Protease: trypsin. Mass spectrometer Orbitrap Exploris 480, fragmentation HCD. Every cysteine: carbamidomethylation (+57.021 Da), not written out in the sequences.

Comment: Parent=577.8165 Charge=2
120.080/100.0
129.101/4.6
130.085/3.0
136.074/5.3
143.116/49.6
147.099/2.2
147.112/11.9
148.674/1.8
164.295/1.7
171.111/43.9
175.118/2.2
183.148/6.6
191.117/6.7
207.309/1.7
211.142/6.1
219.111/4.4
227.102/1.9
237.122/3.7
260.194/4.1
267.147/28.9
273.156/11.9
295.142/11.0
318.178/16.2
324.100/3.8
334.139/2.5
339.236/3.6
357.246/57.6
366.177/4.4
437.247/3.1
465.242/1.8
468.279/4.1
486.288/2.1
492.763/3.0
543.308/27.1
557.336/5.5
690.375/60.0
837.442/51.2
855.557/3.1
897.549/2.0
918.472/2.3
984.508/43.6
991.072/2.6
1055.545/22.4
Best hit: VAFFFGEPLK (confident)
Precursor mass error: +1.1 ppm
Matched intensity: 92%
Backbone bonds with an ion: 9 of 9
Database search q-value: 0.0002
Precursor neutral mass: 1153.618 Da
Order not fixed by the main ion series: none
Annotated peaks:
147.112 y_1
260.194 y_2
357.246 y_3
486.288 y_4
543.308 y_5
690.375 y_6
837.442 y_7
984.508 y_8
492.763 y_8++
1055.545 y_9
171.111 b_2
318.178 b_3
465.242 b_4
129.101 y_1-H2O
130.085 y_1-NH3
339.236 y_3-H2O
468.279 y_4-H2O
143.116 a_2
437.247 a_4
183.148 internal-PL-CO
191.117 internal-AF-CO
211.142 internal-PL
219.111 internal-AF
227.102 internal-EP
267.147 internal-FF-CO
295.142 internal-FF
334.139 internal-FGE
366.177 internal-AFF
120.080 Imm-F